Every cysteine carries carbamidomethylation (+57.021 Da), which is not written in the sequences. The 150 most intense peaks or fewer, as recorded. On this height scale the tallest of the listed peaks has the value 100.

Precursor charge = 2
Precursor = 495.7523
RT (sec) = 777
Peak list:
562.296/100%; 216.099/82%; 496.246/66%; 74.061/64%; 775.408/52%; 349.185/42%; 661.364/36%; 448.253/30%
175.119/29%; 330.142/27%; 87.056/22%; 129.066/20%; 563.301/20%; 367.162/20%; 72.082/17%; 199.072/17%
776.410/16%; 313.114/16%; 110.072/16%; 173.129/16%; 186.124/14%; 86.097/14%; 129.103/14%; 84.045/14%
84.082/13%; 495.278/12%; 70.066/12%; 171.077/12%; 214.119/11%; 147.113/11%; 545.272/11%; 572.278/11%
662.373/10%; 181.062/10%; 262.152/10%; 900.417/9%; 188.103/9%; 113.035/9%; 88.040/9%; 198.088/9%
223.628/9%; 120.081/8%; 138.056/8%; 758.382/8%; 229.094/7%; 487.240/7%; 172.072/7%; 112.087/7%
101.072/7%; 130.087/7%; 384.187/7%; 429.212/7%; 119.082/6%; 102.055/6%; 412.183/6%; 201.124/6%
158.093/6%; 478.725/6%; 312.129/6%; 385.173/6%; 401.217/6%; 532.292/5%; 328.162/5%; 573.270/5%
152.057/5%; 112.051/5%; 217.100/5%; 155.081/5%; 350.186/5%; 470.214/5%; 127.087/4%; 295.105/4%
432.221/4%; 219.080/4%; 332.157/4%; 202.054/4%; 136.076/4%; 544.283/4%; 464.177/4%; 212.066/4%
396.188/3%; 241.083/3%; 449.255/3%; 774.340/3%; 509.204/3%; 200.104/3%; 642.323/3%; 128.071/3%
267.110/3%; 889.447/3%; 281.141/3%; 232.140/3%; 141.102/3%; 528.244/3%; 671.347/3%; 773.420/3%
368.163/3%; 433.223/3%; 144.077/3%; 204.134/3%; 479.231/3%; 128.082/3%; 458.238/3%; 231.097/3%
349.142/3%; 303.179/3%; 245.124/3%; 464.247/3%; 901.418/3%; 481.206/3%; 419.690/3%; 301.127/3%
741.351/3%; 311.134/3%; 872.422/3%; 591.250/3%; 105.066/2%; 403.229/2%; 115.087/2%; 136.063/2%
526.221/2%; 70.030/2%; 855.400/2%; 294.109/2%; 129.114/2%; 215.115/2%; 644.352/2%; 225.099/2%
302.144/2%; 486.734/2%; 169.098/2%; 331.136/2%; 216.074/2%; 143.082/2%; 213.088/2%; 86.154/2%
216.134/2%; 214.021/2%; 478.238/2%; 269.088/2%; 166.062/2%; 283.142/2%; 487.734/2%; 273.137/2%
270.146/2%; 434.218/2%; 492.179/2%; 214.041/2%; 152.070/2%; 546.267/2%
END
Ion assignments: 175.119 = y1 +R, 262.152 = y2 +S, 349.185 = y3 +S, 448.253 = y4 +V, 562.296 = y5 +N, 661.364 = y6 +V, 775.408 = y7 +N, 889.447 = y8 +N, 216.099 = b2 +TN, 330.142 = b3 +N, 429.212 = b4 +V, 642.323 = b6 +NV, 158.093 = y1-17, 245.124 = y2-17, 332.157 = y3-17, 544.283 = y5-18, 545.272 = y5-17, 273.137 = y5-17^2+, 758.382 = y7-17, 872.422 = y8-17, 198.088 = b2-18, 199.072 = b2-17, 312.129 = b3-18, 313.114 = b3-17, 412.183 = b4-17, 74.061 = a1, 188.103 = a2, 302.144 = a3, 401.217 = a4, 487.240 = p-17^2+, 186.124 = int(NV-28), 214.119 = int(NV), 229.094 = int(NN), 328.162 = int(NNV), 72.082 = Imm-V, 87.056 = Imm-N, 112.087 = Imm-R-17, 129.114 = Imm-R, 217.100 = b2 iso1, 350.186 = y3 iso1, 449.255 = y4 iso1, 563.301 = y5 iso1, 776.410 = y7 iso1
Call: TNNVNVSSR (firm)
Mods: none
Calculated mass: 989.4890 Da
Error: +1.0 ppm
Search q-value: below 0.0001
Protein: Ribonuclease H2 subunit B (RNASEH2B, Q5TBB1)
Location: 180-188
Neutral mass: 989.490 Da

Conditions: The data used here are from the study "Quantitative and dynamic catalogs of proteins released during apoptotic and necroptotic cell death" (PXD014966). The specimen is from Homo sapiens. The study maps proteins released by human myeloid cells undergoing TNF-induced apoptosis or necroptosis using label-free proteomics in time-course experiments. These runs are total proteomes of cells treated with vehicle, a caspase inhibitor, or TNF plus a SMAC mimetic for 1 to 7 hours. Experimental condition: time: 1 h; method: label-free. Proteolysis: trypsin. Ions fragmented via HCD.